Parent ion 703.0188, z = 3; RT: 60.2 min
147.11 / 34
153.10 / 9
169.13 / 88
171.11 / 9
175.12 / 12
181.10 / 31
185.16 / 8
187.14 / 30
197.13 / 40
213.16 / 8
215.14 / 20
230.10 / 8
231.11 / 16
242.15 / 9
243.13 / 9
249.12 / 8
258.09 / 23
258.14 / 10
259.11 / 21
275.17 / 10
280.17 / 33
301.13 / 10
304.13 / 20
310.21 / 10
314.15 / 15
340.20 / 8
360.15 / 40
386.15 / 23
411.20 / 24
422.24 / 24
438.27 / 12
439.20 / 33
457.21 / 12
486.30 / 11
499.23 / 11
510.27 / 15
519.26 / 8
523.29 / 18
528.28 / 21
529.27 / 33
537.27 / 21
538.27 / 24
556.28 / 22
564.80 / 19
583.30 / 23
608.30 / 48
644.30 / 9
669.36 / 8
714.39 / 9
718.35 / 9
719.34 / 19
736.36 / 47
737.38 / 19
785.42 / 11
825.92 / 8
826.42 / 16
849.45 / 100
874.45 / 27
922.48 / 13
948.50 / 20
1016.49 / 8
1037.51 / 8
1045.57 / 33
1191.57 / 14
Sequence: [Gln->pyro-Glu]-QFTPC[Carbamidomethyl]QLLVDHANNPNKK, probability 99%
PTMs: cyclisation to pyroglutamate on the N-terminus and carbamidomethylation on C5; Formula: C92H143N27O28S; Calculated mass: 2106.0317 Da; Cleavages seen: 9 of 17
Matched peaks: b3 at 360.15, y1 at 147.11, b4-H2O at 439.20, y15 2+ at 874.45, y15 3+ at 583.30, b2 at 259.11, a2 at 231.11, y8 at 922.48, b4 at 457.21, y7 at 785.42, y4 at 486.30, y6 at 714.39, y9 2+ at 519.26, y14 2+ at 825.92, y9 at 1037.51

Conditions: Biological source: Bos taurus. The sample: material: anterior pituitary; time: 21 weeks of age. Digestion: trypsin. Fragmentation was carried out by HCD, with Q Exactive HF as the instrument.